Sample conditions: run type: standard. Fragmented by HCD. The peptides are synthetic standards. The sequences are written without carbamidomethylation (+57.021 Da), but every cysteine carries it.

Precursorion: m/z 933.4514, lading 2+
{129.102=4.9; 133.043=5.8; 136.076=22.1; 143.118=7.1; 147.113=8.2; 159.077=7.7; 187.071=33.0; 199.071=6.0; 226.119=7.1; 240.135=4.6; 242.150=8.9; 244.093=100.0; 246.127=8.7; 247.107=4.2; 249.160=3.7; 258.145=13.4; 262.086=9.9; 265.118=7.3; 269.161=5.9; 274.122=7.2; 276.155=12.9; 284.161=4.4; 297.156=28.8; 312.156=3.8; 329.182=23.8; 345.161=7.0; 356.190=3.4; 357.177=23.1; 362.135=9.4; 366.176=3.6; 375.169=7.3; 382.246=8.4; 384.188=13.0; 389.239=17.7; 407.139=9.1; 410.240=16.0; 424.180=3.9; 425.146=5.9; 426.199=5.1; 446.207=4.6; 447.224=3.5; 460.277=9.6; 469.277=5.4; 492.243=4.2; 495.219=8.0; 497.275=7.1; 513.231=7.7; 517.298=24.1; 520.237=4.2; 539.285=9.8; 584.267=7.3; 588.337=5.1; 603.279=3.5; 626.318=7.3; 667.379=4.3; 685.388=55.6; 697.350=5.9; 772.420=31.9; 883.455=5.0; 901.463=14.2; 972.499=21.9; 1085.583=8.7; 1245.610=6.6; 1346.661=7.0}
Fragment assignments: y1-H2O (129.102) | immonium C(cam) (133.043) | immonium Y (136.076) | y1 (147.113) | a2 (159.077) | b2 (187.071) | PAG internal (226.119) | AGL internal (242.150) | b3 (244.093) | CL-CO internal (246.127) | YT-H2O internal (247.107) | y2-H2O (258.145) | TC internal (262.086) | YT internal (265.118) | CL internal (274.122) | y2 (276.155) | PAGA internal (297.156) | a4 (329.182) | CLA internal (345.161) | b4 (357.177) | TCL internal (375.169) | y3 (389.239) | YTC-H2O internal (407.139) | PAGAI internal (410.240) | YTC internal (425.146) | TCLA internal (446.207) | y4 (460.277) | a5 (492.243) | y5 (517.298) | b5 (520.237) | PAGAIE internal (539.285) | y6 (588.337) | b6-H2O (603.279) | y7-H2O (667.379) | y7 (685.388) | y8 (772.420) | y9-H2O (883.455) | y9 (901.463) | y10 (972.499) | y11 (1085.583) | y12 (1245.610) | y13 (1346.661)
Rank 1: DAGLYTCLAESPAGAIEK (0.99)
Modifications: only the fixed ones | Chemical formula: C80H128N20O29S | Precursor mass error: +0.3 ppm | Share of listed intensity explained: 82% | Backbone bonds with an ion: 16 of 17